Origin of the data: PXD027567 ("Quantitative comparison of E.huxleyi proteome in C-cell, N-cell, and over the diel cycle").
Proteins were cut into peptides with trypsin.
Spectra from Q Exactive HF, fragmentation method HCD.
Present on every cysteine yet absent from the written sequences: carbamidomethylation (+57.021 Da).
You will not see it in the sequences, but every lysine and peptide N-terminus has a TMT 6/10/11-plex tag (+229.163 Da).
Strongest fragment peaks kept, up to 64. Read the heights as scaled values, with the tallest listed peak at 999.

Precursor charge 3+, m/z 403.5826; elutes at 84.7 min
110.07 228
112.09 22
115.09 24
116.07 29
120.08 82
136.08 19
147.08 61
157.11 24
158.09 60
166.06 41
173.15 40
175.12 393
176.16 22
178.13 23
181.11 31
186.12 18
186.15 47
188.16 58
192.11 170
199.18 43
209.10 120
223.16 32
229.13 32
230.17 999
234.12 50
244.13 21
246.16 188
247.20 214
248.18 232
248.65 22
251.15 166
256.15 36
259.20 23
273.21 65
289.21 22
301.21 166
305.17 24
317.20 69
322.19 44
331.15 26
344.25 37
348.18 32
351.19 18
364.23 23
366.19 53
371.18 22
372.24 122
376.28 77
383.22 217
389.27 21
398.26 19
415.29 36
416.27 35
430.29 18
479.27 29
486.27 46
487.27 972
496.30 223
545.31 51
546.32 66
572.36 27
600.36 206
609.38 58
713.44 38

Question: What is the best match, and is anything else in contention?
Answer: AADILLHAR (almost certain)

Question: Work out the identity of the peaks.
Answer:
  175.12 y1
  246.16 y2
  383.22 y3
  192.11 y3^2+
  496.30 y4
  248.65 y4^2+
  609.38 y5
  301.21 b1
  372.24 b2
  487.27 b3
  600.36 b4
  713.44 b5
  157.11 y1-H2O
  158.09 y1-NH3
  229.13 y2-NH3
  366.19 y3-NH3
  479.27 y4-NH3
  273.21 a1
  344.25 a2
  572.36 a4
  181.11 internal-HA-CO
  209.10 internal-HA
  223.16 internal-LH-CO
  251.15 internal-LH
  322.19 internal-LHA
  364.23 internal-LLH
  110.07 imm H
  112.09 imm R-NH3
  230.17 cleaved tag

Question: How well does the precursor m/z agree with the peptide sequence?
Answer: The computed m/z is 403.5819; the error is therefore +1.6 ppm.